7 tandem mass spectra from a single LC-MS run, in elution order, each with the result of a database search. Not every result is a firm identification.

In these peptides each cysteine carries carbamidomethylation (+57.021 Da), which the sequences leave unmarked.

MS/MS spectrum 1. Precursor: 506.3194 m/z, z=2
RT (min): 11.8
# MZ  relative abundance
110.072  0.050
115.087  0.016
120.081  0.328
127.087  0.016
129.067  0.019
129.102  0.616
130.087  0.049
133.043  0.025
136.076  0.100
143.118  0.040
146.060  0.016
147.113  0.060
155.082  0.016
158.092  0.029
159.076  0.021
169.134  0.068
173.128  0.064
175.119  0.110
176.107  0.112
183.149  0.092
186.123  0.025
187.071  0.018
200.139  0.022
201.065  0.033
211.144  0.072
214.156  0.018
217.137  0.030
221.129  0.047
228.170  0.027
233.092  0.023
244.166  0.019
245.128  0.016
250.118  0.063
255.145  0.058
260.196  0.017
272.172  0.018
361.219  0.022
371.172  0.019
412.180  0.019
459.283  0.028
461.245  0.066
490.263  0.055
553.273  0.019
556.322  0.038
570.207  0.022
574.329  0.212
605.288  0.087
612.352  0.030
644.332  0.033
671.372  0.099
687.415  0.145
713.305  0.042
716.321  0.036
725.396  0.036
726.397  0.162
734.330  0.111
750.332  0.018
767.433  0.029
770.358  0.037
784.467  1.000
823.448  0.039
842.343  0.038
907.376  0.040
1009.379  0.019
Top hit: VKPLLNATR
Match probability: 99%
Mods: none | Observed mass: 1010.624 Da | Stretches of unproven order: V1-K2, N6-T8
Peak identities: y1 (175.12), y4 (461.25), y5 (574.33), y6 (687.42), y7 (784.47), b2 (228.17), y1-NH3 (158.09), y5-H2O (556.32), y7-NH3 (767.43), b2-NH3 (211.14)

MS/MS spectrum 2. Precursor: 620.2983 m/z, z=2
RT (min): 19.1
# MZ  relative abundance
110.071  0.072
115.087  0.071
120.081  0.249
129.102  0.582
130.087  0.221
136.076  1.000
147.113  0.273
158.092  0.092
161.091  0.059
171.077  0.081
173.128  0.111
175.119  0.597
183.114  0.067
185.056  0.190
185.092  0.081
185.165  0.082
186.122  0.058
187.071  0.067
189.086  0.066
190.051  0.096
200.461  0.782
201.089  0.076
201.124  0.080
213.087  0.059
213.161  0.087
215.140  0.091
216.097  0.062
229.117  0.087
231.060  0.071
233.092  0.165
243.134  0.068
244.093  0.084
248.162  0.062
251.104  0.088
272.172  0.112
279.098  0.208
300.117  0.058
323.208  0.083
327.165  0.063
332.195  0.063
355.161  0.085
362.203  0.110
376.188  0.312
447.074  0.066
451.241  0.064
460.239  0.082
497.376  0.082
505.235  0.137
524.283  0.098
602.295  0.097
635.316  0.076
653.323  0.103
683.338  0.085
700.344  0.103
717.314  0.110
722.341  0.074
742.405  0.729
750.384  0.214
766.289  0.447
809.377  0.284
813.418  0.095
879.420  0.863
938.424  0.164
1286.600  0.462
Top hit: TSLESSSWNTK
Match probability: 90%
Mods: none | Observed mass: 1238.582 Da | Stretches of unproven order: T1-S2, S7-W8
Peak identities: y1 (147.11), y2 (248.16), y3 (362.20), y5 (635.32), y6 (722.34), y7 (809.38), y8 (938.42), b2 (189.09), y1-H2O (129.10), y1-NH3 (130.09), b2-H2O (171.08), a2 (161.09)

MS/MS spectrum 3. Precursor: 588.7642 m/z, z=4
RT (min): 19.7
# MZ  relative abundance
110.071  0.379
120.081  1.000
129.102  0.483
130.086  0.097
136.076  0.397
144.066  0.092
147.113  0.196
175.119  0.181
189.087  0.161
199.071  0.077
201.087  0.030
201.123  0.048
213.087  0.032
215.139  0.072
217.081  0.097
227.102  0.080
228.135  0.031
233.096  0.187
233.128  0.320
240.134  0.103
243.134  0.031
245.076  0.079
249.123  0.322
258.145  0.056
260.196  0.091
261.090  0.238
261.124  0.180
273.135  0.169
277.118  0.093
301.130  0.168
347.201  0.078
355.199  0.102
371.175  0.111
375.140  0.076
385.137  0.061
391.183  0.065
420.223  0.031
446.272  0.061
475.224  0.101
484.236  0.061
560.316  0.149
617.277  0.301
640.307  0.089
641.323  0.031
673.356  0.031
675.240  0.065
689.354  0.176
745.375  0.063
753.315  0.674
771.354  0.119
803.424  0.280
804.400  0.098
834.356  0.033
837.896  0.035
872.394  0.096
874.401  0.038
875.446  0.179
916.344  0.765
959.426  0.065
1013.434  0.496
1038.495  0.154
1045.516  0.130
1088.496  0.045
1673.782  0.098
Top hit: FEGDTEAEEKQDVEKPEKED
Match probability: 90%
Mods: none | Observed mass: 2351.028 Da | Stretches of unproven order: F1-E2, G3-E6, A7-Q11, D12-V13, P16-E17, K18-D20
Peak identities: y3 (391.18), y5 (617.28), y6 (745.38), y7 (874.40), y9 (1088.50), y14 (1673.78), b2 (277.12), y2-H2O (245.08), a2 (249.12), internal-EKP (355.20), internal-EKPE (484.24), immonium F (120.08)

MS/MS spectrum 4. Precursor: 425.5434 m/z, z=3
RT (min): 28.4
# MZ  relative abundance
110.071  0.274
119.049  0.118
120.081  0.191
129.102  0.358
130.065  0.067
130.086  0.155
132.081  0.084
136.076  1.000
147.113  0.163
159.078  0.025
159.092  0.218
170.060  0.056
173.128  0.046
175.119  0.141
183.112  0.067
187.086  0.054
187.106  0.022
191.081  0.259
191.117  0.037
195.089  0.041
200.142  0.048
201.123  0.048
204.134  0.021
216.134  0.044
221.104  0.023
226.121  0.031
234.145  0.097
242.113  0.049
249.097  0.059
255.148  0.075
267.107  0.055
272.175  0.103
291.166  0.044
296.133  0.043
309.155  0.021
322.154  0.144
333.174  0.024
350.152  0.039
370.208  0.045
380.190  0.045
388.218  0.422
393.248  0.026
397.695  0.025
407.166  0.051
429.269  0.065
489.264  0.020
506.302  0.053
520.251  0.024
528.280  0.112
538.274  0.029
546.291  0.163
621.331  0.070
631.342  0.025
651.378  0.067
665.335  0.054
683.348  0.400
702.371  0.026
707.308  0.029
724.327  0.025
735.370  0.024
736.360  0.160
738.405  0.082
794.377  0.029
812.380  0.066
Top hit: YWLEHGTPGSK
Match probability: 99%
Mods: none | Observed mass: 1273.608 Da | Stretches of unproven order: Y1-W2
Peak identities: y1 (147.11), y2 (234.15), y3 (291.17), y4 (388.22), y5 (489.26), y6 (546.29), y7 (683.35), y8 (812.38), b2 (350.15), y1-H2O (129.10), y1-NH3 (130.09), y2-H2O (216.13), y4-H2O (370.21), y6-H2O (528.28), y7-H2O (665.34), y7-H2O²⁺ (333.17), y8-H2O (794.38), y8-H2O²⁺ (397.70), a2 (322.15), internal-GT (159.08), internal-HG (195.09), internal-PGS (242.11), internal-EH-H2O (249.10), internal-EH (267.11), internal-HGT (296.13), internal-LEH (380.19), immonium H (110.07), immonium Y (136.08), immonium W (159.09)

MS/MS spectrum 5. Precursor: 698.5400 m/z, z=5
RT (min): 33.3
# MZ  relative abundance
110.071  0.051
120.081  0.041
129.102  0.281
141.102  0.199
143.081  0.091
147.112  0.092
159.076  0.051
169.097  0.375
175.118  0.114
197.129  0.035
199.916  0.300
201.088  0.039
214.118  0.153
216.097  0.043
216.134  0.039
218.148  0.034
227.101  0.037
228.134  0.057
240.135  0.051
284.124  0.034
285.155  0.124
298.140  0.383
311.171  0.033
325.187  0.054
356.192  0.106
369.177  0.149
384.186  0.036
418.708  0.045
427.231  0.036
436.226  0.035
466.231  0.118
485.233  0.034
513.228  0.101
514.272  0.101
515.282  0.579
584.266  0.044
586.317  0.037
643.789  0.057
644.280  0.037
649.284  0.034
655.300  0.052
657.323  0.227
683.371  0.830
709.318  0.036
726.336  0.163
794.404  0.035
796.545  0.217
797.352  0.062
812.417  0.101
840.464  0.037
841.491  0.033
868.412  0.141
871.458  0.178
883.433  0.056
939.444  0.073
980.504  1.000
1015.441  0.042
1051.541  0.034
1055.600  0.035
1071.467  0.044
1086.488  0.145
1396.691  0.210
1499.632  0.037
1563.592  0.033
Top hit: SASKPDAPM[Oxidation]NAEAAAAPASQEAAAAAAAPAEPAPAEAK
Match probability: 90%
Mods: oxidation on M9 | Observed mass: 3487.664 Da | Stretches of unproven order: S1-A2, S3-A7, P8-N10, E12-A13, A14-A27, P29-A30, P34-E36
Peak identities: y1 (147.11), y2 (218.15), y5 (515.28), y6 (586.32), y7 (683.37), y8 (812.42), y10 (980.50), y11 (1051.54), b2 (159.08), b7 (657.32), b10 (1015.44), b11 (1086.49), b13²⁺ (643.79), y1-H2O (129.10), y8-H2O (794.40), b4-H2O (356.19), b8-NH3²⁺ (369.18), internal-AP-CO (141.10), internal-AA (143.08), internal-AP (169.10), internal-AE (201.09), internal-AAA (214.12), internal-SQ (216.10), internal-SK (216.13), internal-EP (227.10), internal-AAP (240.14), internal-PDA (284.12), internal-AAAA (285.16), internal-PAE (298.14), internal-AAAP (311.17), internal-PASQ (384.19), internal-PAEPA (466.23), internal-PASQE (513.23), internal-PASQEA (584.27)

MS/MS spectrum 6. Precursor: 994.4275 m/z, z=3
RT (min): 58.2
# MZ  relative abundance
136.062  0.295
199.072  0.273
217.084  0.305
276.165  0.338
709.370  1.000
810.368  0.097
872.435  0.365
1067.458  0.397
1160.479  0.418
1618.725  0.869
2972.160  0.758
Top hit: ESSEQTADTIEGDWCREDQLPEETR
Match probability: 60%
Observed mass: 2980.261 Da
Peak identities: y2 (276.17), y7 (872.44), y12 (1618.73), y17²⁺ (1067.46), b2 (217.08), b2-H2O (199.07)

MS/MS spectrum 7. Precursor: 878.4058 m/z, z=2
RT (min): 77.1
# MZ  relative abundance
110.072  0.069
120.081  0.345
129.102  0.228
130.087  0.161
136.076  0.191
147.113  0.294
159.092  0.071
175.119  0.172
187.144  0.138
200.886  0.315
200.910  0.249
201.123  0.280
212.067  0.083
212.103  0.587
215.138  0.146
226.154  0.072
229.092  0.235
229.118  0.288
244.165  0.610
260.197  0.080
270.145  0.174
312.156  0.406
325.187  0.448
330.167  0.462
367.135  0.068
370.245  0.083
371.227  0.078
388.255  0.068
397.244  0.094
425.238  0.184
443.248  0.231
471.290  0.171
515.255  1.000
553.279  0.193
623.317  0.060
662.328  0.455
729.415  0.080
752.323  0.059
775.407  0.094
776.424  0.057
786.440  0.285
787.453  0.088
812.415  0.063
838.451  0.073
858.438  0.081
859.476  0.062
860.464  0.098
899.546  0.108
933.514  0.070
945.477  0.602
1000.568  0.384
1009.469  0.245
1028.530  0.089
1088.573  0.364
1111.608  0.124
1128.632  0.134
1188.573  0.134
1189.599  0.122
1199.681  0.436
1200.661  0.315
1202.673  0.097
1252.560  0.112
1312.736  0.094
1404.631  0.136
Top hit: SSLSEGWSM[Oxidation]IFPGADR
Match probability: 90%
Mods: oxidation on M9 | Observed mass: 1754.797 Da | Stretches of unproven order: S1-E5, G6-W7, S8-M9, P12-D15
Peak identities: y1 (175.12), y5 (515.26), y6 (662.33), y7 (775.41), y9 (1009.47), y11 (1252.56), y8-CH4SO (858.44), y9-CH4SO (945.48), y11-CH4SO (1188.57), b3-H2O (270.15), immonium F (120.08), immonium W (159.09)
Likely interfering peptide: LDTLLAQTLGNNIQIK (2+, m/z 878.00): y1 (147.11), b2 (229.12), y2 (260.20), b3 (330.17), y3 (388.26), b4 (443.25), y7 (786.44), y9 (1000.57), y10 (1128.63)

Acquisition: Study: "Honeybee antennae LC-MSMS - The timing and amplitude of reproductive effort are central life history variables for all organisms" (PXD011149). organism=Apis mellifera. Proteolytic enzyme: trypsin. What were the spectra measured on? Q Exactive.